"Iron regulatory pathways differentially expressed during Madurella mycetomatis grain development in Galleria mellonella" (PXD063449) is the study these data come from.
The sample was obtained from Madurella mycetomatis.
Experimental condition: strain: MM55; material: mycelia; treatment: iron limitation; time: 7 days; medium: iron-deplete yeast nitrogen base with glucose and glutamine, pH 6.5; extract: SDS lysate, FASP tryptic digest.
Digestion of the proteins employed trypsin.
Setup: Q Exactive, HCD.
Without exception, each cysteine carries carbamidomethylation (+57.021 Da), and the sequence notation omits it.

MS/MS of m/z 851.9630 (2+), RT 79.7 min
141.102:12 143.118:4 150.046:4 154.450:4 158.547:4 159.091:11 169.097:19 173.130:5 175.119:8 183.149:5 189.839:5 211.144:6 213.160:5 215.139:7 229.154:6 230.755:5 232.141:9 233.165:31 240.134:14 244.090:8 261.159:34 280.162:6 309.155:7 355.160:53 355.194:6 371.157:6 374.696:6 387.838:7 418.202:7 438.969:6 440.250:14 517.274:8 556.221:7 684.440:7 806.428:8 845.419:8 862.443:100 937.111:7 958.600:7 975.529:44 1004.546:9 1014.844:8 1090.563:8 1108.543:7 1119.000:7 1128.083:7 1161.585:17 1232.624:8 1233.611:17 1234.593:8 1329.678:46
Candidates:
* IFLPAADIPTFVGEGR - 99%
Elemental formula: C80H123N19O22
Error: +1.4 ppm
Explained intensity: 67%
Bond coverage: 11 of 15
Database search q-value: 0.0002
Species: Madurella mycetomatis
Observed mass: 1701.911 Da
Residues whose order the peaks leave open: I1-F2, P9-F11, G13-E14
Labelled peaks:
141.102,internal PA-CO
169.097,internal PA
175.119,y1
183.149,internal LP-CO
211.144,internal LP
232.141,y2
233.165,a2
240.134,internal PAA
244.090,internal GEG
261.159,b2
355.160,internal PAAD
418.202,y4
517.274,y5
845.419,y8-NH3
862.443,y8
975.529,y9
1090.563,y10
1161.585,y11
1232.624,y12
1329.678,y13